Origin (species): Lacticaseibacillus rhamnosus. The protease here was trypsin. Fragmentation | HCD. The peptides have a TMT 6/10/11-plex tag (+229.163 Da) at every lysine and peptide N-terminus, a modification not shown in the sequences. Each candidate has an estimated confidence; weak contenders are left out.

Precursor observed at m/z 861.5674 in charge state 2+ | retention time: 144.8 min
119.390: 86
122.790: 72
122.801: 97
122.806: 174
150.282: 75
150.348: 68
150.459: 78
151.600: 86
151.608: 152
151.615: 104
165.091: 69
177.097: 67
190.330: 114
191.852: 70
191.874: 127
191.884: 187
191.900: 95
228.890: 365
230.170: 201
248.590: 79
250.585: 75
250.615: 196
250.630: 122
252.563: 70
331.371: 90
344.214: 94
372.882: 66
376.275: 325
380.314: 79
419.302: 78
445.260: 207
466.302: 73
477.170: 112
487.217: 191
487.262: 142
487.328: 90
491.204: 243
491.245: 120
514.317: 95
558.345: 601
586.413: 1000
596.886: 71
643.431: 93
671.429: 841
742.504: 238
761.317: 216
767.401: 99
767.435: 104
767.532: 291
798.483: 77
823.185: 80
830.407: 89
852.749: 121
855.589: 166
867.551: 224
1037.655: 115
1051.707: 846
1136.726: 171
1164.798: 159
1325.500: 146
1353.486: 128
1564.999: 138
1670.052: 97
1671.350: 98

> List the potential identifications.
NTLLPVIGVPIK
Confidence: 0.99

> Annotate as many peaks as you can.
376.28 = y1; 586.41 = y3; 742.50 = y5; 855.59 = y6; 1051.71 = y8; 1164.80 = y9; 344.21 = b1; 445.26 = b2; 558.35 = b3; 671.43 = b4; 867.55 = b6; 1037.66 = b8; 1136.73 = b9; 643.43 = a4; 466.30 = PVIGV internal; 230.17 = whole tag

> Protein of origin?
N5-carboxyaminoimidazole ribonucleotide mutase (purE, A0A7Y7QFD8), residues 77 to 88.